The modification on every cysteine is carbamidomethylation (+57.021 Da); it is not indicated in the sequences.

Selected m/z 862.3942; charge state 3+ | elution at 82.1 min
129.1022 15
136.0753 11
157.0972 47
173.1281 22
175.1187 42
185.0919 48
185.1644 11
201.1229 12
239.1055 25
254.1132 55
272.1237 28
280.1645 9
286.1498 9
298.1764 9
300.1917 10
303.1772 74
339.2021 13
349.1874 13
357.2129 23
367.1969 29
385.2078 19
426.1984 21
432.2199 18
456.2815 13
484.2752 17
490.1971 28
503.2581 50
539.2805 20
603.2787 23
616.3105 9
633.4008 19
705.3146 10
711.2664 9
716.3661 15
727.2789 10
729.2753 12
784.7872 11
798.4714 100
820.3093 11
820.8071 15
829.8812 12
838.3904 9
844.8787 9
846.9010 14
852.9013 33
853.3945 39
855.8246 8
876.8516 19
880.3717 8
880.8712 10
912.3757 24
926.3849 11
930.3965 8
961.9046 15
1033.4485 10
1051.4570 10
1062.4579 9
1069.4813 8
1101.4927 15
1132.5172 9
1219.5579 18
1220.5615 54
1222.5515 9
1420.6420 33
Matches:
* SPSIVLADADM(ox)EHAVEQCHEALF: 90%
PTMs: oxidation on M11
Molecular formula: C110H169N29O39S2
Matched intensity: 26%
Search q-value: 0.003
Organism: Homo sapiens
Measured neutral mass: 2584.161 Da
Cleavage: one end was not made by the enzyme
Fragment annotation:
129.1022 15 ?
136.0753 11 ?
157.0972 47 a2
173.1281 22 ?
175.1187 42 ?
185.0919 48 b2
185.1644 11 ?
201.1229 12 ?
239.1055 25 ?
254.1132 55 b3-H2O
272.1237 28 b3
280.1645 9 PSI-H2O internal
286.1498 9 ?
298.1764 9 PSI internal
300.1917 10 SIV internal
303.1772 74 ?
339.2021 13 ?
349.1874 13 ?
357.2129 23 a4
367.1969 29 b4-H2O
385.2078 19 b4
426.1984 21 ?
432.2199 18 ?
456.2815 13 a5
484.2752 17 b5
490.1971 28 ?
503.2581 50 ?
539.2805 20 ?
603.2787 23 ?
616.3105 9 y5
633.4008 19 ?
705.3146 10 ?
711.2664 9 ?
716.3661 15 ?
727.2789 10 ?
729.2753 12 ?
784.7872 11 ?
798.4714 100 ?
820.3093 11 ?
820.8071 15 ?
829.8812 12 ?
838.3904 9 ?
844.8787 9 ?
846.9010 14 ?
852.9013 33 ?
853.3945 39 ?
855.8246 8 ?
876.8516 19 ?
880.3717 8 ?
880.8712 10 ?
912.3757 24 ?
926.3849 11 ?
930.3965 8 ?
961.9046 15 ?
1033.4485 10 y8
1051.4570 10 y18^2+
1062.4579 9 ?
1069.4813 8 ?
1101.4927 15 ?
1132.5172 9 y9
1219.5579 18 ?
1220.5615 54 ?
1222.5515 9 ?
1420.6420 33 ?

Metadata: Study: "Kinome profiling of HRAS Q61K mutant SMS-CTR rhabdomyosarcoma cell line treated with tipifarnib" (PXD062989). The sample was taken from Homo sapiens. Digested with trypsin. Setup: Q Exactive HF, HCD.